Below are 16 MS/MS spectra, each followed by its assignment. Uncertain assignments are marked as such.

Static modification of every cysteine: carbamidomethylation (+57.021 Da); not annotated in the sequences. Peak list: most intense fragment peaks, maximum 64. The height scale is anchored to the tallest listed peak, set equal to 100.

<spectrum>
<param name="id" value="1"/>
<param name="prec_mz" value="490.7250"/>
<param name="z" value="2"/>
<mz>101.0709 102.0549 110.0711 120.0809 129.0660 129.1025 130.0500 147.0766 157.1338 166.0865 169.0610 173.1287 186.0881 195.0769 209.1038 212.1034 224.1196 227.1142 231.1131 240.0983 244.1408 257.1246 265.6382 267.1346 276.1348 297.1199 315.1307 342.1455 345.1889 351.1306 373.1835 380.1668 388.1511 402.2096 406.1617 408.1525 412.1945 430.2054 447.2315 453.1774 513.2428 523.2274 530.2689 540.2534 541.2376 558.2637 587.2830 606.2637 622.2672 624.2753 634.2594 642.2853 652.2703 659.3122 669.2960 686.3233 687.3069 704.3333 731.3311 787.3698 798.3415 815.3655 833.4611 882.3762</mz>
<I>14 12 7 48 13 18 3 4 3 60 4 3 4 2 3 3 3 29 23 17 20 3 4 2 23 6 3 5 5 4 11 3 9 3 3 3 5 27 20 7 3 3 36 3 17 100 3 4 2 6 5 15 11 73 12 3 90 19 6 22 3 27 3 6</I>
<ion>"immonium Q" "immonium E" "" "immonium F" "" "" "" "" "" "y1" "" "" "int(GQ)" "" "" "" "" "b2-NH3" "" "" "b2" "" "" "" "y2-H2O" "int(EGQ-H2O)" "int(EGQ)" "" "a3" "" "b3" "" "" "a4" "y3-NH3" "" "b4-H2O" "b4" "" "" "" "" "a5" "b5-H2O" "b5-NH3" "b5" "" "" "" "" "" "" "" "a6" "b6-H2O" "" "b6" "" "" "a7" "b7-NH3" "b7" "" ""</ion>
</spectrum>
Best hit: SREGQEQF
ID confidence: probable
Species: Caenorhabditis elegans
Neutral mass: 979.435 Da

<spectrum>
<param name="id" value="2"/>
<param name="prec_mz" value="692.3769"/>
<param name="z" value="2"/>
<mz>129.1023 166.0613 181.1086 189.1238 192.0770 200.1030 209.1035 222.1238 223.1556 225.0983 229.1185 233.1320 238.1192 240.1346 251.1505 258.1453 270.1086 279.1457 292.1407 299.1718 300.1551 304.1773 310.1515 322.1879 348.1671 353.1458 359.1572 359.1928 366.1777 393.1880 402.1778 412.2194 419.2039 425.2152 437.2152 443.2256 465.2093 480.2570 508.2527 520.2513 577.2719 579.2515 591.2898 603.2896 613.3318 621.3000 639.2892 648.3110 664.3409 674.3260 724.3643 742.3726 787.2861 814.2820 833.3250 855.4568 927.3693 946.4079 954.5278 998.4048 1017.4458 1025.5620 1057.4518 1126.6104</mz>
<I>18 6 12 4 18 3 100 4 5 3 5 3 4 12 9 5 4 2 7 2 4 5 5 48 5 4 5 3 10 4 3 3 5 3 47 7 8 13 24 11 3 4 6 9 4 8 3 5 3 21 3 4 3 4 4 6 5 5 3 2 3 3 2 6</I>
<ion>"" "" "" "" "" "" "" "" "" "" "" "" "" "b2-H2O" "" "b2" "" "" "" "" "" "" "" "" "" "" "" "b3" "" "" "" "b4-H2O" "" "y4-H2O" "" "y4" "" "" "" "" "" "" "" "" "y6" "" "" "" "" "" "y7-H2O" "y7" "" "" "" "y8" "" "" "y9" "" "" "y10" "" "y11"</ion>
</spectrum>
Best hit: EKTAVIEGLHSSL
ID confidence: probable
Species: Caenorhabditis elegans
Neutral mass: 1382.739 Da

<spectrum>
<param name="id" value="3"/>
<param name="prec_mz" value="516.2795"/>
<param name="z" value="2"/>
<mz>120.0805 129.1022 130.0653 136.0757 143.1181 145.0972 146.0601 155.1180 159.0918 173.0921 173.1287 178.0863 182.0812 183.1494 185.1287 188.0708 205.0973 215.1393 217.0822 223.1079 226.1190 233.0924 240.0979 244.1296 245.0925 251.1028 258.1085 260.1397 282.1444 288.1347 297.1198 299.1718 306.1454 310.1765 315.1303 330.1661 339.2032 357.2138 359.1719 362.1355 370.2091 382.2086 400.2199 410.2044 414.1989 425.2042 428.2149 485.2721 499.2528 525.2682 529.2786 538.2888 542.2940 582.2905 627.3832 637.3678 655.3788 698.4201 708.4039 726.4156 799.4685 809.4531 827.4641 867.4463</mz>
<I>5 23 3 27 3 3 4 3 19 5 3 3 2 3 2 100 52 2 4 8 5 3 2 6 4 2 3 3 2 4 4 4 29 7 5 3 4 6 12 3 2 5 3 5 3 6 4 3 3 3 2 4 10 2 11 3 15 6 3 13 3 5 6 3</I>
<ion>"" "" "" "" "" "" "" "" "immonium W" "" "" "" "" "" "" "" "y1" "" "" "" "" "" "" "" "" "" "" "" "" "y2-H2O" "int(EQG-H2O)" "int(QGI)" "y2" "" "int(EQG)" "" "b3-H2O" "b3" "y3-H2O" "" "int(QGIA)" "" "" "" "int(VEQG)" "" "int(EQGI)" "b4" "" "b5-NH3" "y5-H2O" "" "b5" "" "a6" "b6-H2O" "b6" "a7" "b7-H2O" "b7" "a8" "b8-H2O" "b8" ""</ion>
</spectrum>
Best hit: KVEQGIATW
ID confidence: confident
Species: Caenorhabditis elegans
Neutral mass: 1030.544 Da

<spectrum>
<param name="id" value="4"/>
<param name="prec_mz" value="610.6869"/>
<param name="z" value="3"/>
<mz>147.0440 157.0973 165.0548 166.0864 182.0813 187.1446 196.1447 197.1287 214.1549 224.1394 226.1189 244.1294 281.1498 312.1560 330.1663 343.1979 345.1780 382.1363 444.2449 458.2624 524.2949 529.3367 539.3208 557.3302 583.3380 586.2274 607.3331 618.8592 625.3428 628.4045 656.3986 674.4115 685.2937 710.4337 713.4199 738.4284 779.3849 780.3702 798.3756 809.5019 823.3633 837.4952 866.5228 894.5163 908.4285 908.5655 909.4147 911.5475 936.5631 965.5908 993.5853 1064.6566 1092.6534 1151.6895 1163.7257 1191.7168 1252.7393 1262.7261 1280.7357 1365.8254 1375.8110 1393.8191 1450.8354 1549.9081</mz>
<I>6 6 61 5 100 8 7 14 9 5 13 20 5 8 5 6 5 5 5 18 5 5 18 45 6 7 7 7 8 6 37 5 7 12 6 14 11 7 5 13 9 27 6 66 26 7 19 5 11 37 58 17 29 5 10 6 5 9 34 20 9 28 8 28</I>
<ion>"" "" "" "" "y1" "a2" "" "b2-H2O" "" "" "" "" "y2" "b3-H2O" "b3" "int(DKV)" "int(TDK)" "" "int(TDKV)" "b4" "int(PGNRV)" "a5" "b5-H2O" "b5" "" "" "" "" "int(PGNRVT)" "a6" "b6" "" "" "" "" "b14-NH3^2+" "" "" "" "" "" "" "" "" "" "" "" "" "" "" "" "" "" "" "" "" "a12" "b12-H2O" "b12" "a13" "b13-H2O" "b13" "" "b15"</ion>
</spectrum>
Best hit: LTDKVVPGNRVTIVGVY
ID confidence: confident
Species: Caenorhabditis elegans
Neutral mass: 1829.039 Da

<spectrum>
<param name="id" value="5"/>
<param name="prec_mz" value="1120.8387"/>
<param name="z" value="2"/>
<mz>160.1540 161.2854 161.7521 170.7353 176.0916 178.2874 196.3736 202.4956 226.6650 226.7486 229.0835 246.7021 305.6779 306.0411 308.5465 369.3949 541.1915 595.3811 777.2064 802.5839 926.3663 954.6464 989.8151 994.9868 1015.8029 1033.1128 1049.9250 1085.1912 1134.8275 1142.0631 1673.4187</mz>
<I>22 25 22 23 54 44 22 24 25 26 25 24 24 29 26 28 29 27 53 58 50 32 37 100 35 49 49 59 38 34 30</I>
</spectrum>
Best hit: no peptide assigned
Neutral mass: 2239.663 Da

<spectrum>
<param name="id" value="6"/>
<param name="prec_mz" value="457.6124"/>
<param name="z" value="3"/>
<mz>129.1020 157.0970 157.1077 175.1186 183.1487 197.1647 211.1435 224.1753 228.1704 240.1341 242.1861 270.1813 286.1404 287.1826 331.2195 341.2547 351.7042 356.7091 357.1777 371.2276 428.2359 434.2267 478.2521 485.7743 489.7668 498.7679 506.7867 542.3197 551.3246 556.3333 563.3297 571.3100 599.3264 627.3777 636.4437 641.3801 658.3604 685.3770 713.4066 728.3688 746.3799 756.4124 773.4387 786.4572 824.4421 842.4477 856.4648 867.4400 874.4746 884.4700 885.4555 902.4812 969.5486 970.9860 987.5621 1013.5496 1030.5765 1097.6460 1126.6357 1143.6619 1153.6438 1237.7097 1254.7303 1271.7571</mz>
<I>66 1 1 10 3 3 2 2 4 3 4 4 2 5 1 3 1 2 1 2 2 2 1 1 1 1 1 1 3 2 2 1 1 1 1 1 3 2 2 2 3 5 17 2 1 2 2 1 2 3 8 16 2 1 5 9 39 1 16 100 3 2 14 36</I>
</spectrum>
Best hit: unidentified
Neutral mass: 1369.815 Da

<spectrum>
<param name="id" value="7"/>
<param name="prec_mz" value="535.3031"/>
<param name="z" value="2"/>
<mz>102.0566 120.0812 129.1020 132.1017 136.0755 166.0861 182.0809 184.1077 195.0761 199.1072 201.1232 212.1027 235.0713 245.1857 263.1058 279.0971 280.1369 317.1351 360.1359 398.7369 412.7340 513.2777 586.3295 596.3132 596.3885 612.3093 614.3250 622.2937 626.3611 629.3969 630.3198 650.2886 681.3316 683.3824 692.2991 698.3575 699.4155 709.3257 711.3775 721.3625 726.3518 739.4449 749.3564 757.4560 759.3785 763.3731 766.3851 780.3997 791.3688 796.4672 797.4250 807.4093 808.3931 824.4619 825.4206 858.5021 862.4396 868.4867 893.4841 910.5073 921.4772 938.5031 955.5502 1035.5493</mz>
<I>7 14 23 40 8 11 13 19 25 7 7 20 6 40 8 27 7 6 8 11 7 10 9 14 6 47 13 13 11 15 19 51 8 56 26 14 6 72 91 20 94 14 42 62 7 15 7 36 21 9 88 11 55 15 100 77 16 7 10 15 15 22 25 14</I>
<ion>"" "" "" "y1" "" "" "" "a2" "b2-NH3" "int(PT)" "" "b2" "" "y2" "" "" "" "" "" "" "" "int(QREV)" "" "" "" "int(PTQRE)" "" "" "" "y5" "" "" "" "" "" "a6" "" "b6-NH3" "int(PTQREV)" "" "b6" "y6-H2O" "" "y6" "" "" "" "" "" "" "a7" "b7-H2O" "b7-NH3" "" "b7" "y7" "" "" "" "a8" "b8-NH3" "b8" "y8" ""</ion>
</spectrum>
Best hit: NPTQREVIL
ID confidence: confident
Species: Caenorhabditis elegans
Neutral mass: 1068.592 Da

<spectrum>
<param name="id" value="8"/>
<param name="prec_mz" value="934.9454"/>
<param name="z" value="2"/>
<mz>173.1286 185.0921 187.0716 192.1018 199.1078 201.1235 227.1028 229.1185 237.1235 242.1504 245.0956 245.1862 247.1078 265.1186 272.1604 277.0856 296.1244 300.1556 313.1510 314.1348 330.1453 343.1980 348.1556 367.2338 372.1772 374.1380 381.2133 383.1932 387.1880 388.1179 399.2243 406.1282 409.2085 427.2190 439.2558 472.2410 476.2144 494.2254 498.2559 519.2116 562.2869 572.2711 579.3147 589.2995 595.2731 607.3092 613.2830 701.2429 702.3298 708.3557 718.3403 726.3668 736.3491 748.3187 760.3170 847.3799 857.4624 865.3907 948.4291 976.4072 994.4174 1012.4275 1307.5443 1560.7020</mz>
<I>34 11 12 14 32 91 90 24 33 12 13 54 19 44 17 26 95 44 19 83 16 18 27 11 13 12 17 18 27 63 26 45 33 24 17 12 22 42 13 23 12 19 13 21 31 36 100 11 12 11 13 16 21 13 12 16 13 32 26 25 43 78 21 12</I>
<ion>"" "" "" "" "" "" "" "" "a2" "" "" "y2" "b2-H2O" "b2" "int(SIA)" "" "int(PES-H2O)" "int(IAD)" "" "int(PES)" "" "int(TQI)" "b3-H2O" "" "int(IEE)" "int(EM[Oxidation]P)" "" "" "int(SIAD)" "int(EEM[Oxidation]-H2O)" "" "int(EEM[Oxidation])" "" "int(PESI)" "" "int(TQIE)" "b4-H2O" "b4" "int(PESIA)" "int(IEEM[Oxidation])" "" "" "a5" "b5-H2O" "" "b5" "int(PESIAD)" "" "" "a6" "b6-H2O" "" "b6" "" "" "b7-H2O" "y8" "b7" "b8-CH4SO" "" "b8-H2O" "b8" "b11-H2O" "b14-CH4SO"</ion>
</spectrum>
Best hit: YTTQIEEM[Oxidation]PESIADLI
ID confidence: probable
Species: Caenorhabditis elegans
Neutral mass: 1867.876 Da

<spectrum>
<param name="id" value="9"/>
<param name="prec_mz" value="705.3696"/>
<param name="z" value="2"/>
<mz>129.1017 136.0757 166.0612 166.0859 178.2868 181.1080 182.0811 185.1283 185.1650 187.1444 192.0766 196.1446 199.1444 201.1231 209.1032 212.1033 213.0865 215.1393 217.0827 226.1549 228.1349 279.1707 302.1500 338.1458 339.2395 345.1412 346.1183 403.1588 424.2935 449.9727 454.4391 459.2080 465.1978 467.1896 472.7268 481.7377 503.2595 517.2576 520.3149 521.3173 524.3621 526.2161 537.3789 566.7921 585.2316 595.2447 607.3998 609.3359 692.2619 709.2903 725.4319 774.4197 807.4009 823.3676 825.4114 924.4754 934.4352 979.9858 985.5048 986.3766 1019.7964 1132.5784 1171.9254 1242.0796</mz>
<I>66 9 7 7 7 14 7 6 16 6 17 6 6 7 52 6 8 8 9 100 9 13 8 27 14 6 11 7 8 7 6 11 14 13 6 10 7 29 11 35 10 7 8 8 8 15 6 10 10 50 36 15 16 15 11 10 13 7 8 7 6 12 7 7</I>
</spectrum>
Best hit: unknown
Neutral mass: 1408.725 Da

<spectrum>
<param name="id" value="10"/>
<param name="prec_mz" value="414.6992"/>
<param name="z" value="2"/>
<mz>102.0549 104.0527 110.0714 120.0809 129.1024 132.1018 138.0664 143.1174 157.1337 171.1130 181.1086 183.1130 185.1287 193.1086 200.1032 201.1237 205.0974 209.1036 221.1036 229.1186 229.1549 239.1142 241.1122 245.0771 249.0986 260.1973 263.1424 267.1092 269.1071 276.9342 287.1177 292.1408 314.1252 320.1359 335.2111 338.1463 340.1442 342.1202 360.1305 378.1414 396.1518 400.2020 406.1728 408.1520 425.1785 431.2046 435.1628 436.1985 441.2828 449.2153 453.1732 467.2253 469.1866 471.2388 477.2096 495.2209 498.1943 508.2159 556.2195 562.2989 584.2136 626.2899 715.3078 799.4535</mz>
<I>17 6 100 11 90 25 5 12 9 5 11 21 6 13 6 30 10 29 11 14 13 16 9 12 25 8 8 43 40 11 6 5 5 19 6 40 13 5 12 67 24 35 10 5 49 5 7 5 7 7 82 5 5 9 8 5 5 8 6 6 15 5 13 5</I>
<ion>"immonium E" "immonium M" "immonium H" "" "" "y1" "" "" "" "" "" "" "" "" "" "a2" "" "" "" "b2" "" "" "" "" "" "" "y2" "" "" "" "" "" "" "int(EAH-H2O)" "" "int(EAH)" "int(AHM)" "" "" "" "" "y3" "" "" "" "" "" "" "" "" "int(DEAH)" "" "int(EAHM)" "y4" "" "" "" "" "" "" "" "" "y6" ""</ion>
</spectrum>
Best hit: IDEAHML
ID confidence: probable
Species: Caenorhabditis elegans
Neutral mass: 827.384 Da

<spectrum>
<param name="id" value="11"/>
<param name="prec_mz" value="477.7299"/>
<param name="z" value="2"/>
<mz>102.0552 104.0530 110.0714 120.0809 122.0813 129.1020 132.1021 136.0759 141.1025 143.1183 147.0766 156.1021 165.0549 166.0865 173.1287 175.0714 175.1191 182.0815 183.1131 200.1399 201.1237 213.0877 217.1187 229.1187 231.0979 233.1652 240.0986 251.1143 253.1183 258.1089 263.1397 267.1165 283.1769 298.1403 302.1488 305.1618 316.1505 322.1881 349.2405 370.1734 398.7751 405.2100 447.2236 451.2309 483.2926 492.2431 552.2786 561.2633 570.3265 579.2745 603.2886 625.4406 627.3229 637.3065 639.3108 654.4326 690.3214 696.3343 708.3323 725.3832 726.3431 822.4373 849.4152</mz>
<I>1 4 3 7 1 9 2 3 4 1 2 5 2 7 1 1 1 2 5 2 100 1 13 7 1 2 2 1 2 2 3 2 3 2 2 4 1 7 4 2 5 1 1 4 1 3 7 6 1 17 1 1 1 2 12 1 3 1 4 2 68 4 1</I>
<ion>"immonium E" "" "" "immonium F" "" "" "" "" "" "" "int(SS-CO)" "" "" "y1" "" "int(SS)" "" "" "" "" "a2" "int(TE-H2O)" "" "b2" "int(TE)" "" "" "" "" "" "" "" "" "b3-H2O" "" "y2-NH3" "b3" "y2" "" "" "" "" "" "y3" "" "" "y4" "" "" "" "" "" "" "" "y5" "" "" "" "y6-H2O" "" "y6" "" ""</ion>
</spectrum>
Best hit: DISSTERF
ID confidence: probable
Species: Caenorhabditis elegans
Neutral mass: 953.445 Da

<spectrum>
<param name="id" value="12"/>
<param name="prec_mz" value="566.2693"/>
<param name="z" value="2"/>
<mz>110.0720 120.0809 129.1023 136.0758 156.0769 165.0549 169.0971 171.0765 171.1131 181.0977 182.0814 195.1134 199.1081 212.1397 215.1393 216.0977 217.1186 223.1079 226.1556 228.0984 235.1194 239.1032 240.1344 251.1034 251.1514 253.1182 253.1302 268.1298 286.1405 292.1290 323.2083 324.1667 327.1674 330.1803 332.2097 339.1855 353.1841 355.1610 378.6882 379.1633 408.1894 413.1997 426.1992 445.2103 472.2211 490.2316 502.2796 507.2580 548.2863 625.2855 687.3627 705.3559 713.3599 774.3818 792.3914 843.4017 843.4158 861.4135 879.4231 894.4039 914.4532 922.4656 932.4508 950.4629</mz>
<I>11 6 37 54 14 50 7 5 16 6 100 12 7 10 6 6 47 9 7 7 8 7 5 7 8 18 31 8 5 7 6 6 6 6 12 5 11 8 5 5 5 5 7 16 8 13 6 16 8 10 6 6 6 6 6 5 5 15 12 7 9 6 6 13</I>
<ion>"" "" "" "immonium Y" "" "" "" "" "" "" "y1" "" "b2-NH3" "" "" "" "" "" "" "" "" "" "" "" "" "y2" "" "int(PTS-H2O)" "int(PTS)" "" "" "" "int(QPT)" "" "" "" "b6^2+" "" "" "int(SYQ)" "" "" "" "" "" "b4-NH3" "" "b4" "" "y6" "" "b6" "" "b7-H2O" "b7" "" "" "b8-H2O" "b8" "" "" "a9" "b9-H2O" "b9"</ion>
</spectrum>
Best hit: KSYQPTSSAY
ID confidence: probable
Species: Caenorhabditis elegans
Neutral mass: 1130.524 Da

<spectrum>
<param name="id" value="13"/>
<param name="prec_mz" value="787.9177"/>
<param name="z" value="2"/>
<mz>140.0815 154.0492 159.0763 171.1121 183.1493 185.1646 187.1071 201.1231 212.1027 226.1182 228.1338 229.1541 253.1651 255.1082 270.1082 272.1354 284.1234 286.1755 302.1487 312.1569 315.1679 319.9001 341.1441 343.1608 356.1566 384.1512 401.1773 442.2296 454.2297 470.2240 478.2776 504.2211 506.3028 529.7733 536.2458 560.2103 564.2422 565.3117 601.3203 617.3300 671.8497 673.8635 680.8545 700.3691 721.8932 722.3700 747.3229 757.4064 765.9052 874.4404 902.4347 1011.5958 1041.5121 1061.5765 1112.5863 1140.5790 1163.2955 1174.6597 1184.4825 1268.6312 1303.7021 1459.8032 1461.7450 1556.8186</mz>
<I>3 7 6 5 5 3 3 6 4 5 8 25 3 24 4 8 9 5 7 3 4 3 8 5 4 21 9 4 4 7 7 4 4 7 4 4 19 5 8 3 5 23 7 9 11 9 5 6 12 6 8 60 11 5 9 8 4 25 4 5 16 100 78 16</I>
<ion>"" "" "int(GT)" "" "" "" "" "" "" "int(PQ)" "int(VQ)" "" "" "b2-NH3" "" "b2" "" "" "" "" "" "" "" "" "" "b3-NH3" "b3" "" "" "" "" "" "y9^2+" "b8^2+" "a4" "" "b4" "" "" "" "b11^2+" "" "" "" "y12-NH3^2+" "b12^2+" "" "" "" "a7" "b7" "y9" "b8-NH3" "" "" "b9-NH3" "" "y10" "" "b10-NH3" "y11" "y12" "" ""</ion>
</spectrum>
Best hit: DREYPQIRVQGTL
ID confidence: confident
Species: Caenorhabditis elegans
Neutral mass: 1573.821 Da

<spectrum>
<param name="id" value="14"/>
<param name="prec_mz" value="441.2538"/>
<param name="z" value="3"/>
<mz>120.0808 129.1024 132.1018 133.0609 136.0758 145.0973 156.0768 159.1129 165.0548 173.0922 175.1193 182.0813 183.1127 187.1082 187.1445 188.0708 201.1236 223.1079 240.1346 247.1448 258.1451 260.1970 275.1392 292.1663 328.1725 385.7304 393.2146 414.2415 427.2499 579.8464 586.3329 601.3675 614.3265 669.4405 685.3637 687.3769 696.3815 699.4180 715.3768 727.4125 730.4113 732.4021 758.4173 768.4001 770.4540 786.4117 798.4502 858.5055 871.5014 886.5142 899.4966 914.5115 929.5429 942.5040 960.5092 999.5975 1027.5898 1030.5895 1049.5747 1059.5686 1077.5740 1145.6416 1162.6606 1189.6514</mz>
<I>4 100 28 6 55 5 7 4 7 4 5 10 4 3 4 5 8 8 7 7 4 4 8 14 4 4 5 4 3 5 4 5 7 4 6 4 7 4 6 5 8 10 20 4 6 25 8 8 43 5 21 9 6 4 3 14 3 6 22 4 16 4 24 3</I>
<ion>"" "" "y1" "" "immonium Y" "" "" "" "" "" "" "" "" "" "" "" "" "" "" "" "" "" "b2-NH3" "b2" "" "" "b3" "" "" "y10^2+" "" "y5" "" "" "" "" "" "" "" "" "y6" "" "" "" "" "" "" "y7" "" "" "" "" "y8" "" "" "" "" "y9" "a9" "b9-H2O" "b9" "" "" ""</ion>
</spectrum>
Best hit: YKTAKEREALL
ID confidence: confident
Species: Caenorhabditis elegans
Neutral mass: 1320.740 Da

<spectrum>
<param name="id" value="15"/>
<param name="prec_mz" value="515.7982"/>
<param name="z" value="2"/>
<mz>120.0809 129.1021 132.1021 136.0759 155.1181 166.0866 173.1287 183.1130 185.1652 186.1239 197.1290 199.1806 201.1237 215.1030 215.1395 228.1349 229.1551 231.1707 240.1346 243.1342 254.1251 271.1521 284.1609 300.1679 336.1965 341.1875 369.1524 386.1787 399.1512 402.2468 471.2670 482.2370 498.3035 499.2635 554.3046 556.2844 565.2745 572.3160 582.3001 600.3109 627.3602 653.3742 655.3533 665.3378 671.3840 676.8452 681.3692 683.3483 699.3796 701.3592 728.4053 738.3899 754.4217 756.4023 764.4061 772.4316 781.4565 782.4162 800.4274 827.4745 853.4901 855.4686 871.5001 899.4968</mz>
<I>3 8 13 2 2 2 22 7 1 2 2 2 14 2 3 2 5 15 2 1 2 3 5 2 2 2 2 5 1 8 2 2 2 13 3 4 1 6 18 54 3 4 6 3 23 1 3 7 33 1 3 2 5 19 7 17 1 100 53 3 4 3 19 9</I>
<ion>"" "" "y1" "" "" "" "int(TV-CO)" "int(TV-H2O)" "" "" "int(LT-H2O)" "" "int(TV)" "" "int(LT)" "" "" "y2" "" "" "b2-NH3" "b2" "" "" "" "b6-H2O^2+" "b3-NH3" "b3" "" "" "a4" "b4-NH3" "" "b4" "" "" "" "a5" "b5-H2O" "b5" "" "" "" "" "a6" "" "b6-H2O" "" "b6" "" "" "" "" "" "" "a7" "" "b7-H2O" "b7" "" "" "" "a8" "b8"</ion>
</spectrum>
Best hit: NRDLTVTVL
ID confidence: confident
Species: Caenorhabditis elegans
Neutral mass: 1029.582 Da

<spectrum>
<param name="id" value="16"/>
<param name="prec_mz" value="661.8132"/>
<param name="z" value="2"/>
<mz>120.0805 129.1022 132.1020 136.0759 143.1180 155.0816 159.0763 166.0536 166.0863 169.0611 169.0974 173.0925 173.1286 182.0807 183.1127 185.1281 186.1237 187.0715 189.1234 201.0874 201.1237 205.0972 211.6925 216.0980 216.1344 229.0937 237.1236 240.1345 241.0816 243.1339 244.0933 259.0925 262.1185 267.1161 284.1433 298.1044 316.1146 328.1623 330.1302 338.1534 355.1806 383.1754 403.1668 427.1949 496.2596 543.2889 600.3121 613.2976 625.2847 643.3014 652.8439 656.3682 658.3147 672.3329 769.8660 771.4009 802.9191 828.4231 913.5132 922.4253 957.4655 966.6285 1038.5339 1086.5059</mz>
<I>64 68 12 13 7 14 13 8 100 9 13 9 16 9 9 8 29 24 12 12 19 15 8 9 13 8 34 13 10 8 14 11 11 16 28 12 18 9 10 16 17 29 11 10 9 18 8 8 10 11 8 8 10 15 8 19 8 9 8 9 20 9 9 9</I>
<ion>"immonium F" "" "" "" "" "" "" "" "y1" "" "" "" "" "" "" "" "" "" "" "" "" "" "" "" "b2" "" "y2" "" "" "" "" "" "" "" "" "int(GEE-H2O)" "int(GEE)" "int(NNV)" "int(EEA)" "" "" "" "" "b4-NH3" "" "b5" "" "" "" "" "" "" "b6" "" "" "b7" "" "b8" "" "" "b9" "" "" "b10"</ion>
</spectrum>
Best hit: SKNNVDLGEEAF
ID confidence: confident
Species: Caenorhabditis elegans
Neutral mass: 1321.612 Da

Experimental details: The biological source of the sample is Caenorhabditis elegans. Meiotic nuclei isolated from young adults; anti-HA immunoprecipitation of SYP-4::HA, SDS-PAGE, in-gel trypsin or chymotrypsin digestion; nanoLC C18 (HSS T3) coupled to Orbitrap Fusion Lumos, positive mode, data-dependent MS/MS; Mascot search with phospho (STY). Proteolysis was carried out with chymotrypsin.